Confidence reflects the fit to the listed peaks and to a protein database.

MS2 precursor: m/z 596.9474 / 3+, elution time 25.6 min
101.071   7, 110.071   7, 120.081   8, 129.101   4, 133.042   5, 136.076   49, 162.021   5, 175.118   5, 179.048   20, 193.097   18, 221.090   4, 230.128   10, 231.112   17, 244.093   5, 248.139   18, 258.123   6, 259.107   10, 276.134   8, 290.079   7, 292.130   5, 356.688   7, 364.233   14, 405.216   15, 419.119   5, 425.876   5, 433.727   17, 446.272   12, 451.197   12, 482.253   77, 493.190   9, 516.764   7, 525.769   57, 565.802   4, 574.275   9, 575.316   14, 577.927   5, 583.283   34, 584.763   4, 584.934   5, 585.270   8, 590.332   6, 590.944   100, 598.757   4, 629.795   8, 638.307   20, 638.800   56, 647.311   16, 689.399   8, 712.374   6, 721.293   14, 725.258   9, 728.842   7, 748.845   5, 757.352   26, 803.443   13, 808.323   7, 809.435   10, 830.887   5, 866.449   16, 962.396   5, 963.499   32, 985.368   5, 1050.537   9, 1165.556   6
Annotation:
ion	m/z
y1 +R	175.118
y4 +ALS	446.272
y5 +E	575.316
y6 +H	712.374
y6(2+)	356.688
y7 +P	809.435
y7(2+)	405.216
y8 +G	866.449
y8(2+)	433.727
y9 +P	963.499
y9(2+)	482.253
y10 +S	1050.537
y10(2+)	525.769
y11 +D	1165.556
y11(2+)	583.283
y12(2+) +Q	647.311
y13(2+) +Y	728.842
y14(2+) +G	757.352
y15(2+) +F	830.887
b2 +QF	276.134
y10-H2O(2+)	516.764
y11-H2O(2+)	574.275
y12-H2O(2+)	638.307
y12-NH3(2+)	638.800
y14-NH3(2+)	748.845
b2-H2O	258.123
b2-NH3	259.107
b6-H2O	721.293
b7-H2O	808.323
b9-H2O	962.396
b11-H2O(2+)	598.757
a1	101.071
a2	248.139
prec-H2O(3+)	590.944
int GY-CO	193.097
int GY	221.090
int QD	244.093
int YQ	292.130
imm(H)	110.071
imm(F)	120.081
imm(Y)	136.076
Match: QFGYQDSPGPHEALSR
How sure: secure
Theoretical neutral mass: 1787.8227 Da
Intensity explained: 80%
Backbone bonds with an ion: 13 of 15

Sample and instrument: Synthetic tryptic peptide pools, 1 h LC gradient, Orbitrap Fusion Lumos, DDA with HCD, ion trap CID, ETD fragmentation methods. Conditions of this sample: run type: standard; material: synthetic tryptic peptide pool. Fragmentation type: HCD. The sample consists of synthetic peptides.